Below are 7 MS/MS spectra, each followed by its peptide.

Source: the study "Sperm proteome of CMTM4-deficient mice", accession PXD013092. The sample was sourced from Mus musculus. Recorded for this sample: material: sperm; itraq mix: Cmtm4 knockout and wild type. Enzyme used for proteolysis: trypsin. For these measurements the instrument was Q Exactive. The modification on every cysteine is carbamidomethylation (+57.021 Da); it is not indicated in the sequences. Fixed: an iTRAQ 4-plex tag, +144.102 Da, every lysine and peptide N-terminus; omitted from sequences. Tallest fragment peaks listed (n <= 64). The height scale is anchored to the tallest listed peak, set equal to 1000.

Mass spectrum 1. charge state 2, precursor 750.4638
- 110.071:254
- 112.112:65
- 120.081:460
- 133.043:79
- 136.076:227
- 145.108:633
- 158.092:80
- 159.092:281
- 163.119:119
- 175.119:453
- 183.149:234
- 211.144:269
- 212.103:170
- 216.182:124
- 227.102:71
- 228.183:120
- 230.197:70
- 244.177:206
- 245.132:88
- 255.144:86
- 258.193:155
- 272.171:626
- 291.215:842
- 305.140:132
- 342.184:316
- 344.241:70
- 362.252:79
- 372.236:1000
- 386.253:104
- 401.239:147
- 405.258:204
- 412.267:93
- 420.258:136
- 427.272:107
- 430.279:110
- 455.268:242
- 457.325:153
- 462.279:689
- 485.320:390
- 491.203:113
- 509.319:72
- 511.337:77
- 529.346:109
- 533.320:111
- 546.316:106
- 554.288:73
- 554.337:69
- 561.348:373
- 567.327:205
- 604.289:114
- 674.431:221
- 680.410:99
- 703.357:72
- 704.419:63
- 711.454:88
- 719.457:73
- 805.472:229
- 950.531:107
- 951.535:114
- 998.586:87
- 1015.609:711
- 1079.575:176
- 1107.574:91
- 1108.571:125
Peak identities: 291.22 is y1+, 405.26 is y2+, 462.28 is y3+, 561.35 is y4+, 674.43 is y5+, 805.47 is y6+, 1015.61 is y8+, 244.18 is b1+, 372.24 is b2+, 485.32 is b3+, 998.59 is y8-NH3+, 216.18 is a1+, 344.24 is a2+, 457.33 is a3+, 342.18 is int PIM, 455.27 is int IPIM, 554.34 is int PIMLV, 145.11 is intact tag
Candidates:
#1 VQIPIMLVGNK, firm, 99%
Molecular formula: C63[13C]6H122N16[15N]2O16S
Bond coverage: 9 of 10
From protein: GTP-binding protein Rheb (Rheb, Q921J2)
Position in protein: 110-120

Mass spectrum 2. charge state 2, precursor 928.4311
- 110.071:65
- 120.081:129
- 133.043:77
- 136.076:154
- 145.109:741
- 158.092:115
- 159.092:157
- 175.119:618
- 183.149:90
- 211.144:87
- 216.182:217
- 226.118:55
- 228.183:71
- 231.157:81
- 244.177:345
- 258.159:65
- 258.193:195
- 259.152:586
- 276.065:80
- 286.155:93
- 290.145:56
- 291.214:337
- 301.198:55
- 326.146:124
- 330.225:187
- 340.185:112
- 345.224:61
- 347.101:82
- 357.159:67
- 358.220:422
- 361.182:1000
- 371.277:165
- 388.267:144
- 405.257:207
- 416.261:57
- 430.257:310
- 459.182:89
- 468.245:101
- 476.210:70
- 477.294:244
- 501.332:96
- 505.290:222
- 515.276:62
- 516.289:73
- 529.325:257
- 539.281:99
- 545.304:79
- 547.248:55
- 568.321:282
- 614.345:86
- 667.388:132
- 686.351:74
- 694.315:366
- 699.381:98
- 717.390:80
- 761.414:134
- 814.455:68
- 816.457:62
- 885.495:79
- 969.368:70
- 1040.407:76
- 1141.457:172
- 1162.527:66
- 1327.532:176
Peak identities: 175.12 is y1+, 361.18 is y3+, 476.21 is y4+, 547.25 is y5+, 694.32 is y6+, 969.37 is y8+, 1040.41 is y9+, 1141.46 is y10+, 1327.53 is y11+, 244.18 is b1+, 430.26 is b2+, 529.33 is b3+, 816.46 is b5+, 158.09 is y1-NH3+, 286.16 is y2-H2O+, 459.18 is y4-NH3+, 216.18 is a1+, 501.33 is a3+, 276.07 is int CD, 347.10 is int ACD, 120.08 is imm(F), 133.04 is imm(C(cam)), 159.09 is imm(W), 145.11 is intact tag
Candidates:
#1 VWVWTACDFADGER, firm, 99%
Molecular formula: C81[13C]3H118N21[15N]O24S
Bond coverage: 11 of 13
From protein: E3 SUMO-protein ligase RanBP2 (Ranbp2, Q9ERU9)
Position in protein: 2238-2251

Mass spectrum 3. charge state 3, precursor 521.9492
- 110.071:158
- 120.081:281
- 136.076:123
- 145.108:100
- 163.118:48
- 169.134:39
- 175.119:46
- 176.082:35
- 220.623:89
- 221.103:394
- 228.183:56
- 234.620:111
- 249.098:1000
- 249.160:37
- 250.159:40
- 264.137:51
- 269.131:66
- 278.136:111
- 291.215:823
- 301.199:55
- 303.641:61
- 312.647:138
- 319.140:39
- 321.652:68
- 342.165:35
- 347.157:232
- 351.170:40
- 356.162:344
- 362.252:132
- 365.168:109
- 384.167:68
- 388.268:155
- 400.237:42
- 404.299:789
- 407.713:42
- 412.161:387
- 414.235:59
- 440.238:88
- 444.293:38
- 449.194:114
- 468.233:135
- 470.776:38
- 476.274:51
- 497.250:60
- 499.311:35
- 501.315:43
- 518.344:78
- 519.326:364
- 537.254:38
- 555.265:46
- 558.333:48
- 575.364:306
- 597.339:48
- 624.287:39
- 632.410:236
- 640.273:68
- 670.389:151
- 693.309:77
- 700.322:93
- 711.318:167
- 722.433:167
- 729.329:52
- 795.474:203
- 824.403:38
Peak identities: 291.22 is y1+, 404.30 is y2+, 518.34 is y3+, 575.36 is y4+, 722.43 is y5+, 468.23 is b3+, 234.62 is b3++, 555.27 is b4+, 278.14 is b4++, 321.65 is b5++, 729.33 is b6+, 365.17 is b6++, 501.32 is y3-NH3+, 558.33 is y4-NH3+, 537.25 is b4-H2O+, 269.13 is b4-H2O++, 624.29 is b5-H2O+, 312.65 is b5-H2O++, 711.32 is b6-H2O+, 356.16 is b6-H2O++, 824.40 is b7-H2O+, 440.24 is a3+, 319.14 is int FGN, 110.07 is imm(H), 120.08 is imm(F), 145.11 is intact tag
Candidates:
#1 EGHSSSLFGNIK, firm, 99%
Molecular formula: C63[13C]6H110N18[15N]2O21
Bond coverage: 9 of 11

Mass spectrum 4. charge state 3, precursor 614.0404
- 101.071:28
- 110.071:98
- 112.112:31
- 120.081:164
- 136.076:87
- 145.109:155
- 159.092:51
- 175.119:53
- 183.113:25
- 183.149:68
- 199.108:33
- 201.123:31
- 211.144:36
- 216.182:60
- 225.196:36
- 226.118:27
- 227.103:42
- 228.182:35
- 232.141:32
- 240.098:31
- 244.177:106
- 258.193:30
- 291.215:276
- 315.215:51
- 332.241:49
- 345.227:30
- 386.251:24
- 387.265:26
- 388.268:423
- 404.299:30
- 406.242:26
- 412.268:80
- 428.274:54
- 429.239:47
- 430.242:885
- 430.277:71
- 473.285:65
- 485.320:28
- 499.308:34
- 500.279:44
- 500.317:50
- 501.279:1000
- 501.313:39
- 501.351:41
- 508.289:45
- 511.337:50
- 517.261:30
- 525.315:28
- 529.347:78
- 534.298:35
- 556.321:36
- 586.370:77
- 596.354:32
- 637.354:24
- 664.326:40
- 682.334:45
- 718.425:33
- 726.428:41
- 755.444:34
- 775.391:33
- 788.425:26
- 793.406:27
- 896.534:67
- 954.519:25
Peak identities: 291.22 is y1+, 406.24 is y2+, 534.30 is y3+, 718.43 is y5+, 501.31 is y8++, 586.37 is y10++, 232.14 is b1+, 556.32 is b5+, 726.43 is b7+, 896.53 is b9+, 101.07 is imm(Q), 145.11 is intact tag
Candidates:
#1 SGPGLIGLGIIALQDK, good, 90%
Molecular formula: C78[13C]6H146N20[15N]2O23
Bond coverage: 10 of 15

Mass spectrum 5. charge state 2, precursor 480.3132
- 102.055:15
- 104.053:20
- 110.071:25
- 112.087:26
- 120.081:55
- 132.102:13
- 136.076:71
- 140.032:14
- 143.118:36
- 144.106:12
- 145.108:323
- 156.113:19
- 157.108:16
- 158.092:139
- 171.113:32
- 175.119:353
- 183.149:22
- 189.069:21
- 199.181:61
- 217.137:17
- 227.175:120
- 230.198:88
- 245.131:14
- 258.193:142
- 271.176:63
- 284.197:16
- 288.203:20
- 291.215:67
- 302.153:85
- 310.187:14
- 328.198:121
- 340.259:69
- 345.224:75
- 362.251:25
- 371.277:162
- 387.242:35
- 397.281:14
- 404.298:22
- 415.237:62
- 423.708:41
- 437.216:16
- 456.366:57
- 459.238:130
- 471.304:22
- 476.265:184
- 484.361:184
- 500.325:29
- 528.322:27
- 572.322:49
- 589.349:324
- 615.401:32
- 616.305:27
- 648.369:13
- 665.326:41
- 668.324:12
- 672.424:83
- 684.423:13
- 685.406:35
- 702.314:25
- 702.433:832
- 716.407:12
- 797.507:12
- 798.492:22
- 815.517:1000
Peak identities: 175.12 is y1+, 288.20 is y2+, 345.22 is y3+, 476.27 is y4+, 589.35 is y5+, 702.43 is y6+, 258.19 is b1+, 371.28 is b2+, 484.36 is b3+, 615.40 is b4+, 672.42 is b5+, 157.11 is y1-H2O+, 158.09 is y1-NH3+, 271.18 is y2-NH3+, 328.20 is y3-NH3+, 459.24 is y4-NH3+, 572.32 is y5-NH3+, 685.41 is y6-NH3+, 230.20 is a1+, 456.37 is a3+, 471.30 is prec-H2O++, 143.12 is int GL-CO, 171.11 is int GL, 189.07 is int MG, 199.18 is int LL-CO, 217.14 is int LM-CO, 227.18 is int LL, 245.13 is int LM, 302.15 is int LMG, 415.24 is int LLMG, 104.05 is imm(M), 112.09 is imm(R-NH3), 145.11 is intact tag
Candidates:
#1 ILLMGLR, firm, 99%
Molecular formula: C41[13C]3H82N11[15N]O9S
Bond coverage: 6 of 6

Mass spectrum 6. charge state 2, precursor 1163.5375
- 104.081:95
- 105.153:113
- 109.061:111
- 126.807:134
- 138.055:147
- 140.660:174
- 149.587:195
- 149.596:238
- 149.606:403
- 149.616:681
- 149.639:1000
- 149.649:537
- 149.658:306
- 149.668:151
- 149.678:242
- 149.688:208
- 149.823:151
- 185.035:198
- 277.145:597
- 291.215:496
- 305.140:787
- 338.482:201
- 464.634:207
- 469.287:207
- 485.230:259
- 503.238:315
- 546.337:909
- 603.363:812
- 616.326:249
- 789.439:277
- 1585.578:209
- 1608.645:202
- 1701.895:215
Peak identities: 291.22 is y1+, 546.34 is y4+, 603.36 is y5+, 789.44 is y6+, 305.14 is b1+, 503.24 is b3+, 616.33 is b4+, 485.23 is b3-H2O+, 277.15 is a1+
Candidates:
#1 CPTLQQQCMDMWGPGTK, good, 90%
Molecular formula: C92[13C]6H156N26[15N]2O29S4
Bond coverage: 7 of 16
From protein: Disintegrin and metalloproteinase domain-containing protein 28 (Adam28, Q9JLN6)
Position in protein: 512-528

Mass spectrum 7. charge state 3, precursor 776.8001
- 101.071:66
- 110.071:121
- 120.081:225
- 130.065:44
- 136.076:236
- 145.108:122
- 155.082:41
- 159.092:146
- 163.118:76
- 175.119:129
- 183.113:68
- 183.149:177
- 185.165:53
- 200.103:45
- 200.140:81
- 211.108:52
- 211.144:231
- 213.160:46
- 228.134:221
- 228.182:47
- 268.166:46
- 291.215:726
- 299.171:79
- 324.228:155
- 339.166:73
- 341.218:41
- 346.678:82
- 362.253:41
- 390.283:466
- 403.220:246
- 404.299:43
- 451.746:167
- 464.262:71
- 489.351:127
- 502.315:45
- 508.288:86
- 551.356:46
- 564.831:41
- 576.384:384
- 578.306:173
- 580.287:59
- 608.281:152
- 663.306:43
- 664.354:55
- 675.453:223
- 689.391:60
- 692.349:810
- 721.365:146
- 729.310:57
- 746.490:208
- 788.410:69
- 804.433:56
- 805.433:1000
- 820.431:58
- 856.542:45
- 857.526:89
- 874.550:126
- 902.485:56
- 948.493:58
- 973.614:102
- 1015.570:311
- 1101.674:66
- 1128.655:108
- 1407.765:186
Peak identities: 291.22 is y1+, 390.28 is y2+, 489.35 is y3+, 576.38 is y4+, 675.45 is y5+, 746.49 is y6+, 874.55 is y7+, 973.61 is y8+, 1101.67 is y9+, 464.26 is b3+, 578.31 is b4+, 692.35 is b5+, 805.43 is b6+, 902.49 is b7+, 1015.57 is b8+, 1128.66 is b9+, 856.54 is y7-H2O+, 857.53 is y7-NH3+, 788.41 is b6-NH3+, 664.35 is a5+, 183.15 is int LP-CO, 185.17 is int LV-CO, 200.10 is int QA, 200.14 is int NL-CO, 211.14 is int LP, 213.16 is int LV, 228.13 is int NL, 299.17 is int VQA, 324.23 is int LPL, 341.22 is int LVQ, 551.36 is int PLLVQ, 101.07 is imm(Q), 120.08 is imm(F), 145.11 is intact tag
Candidates:
#1 ATFNNLPLLVQVQAVSVVK, firm, 99%
Molecular formula: C102[13C]6H182N26[15N]2O28
Bond coverage: 16 of 18
From protein: Prominin-2 (Prom2, Q3UUY6)
Position in protein: 354-372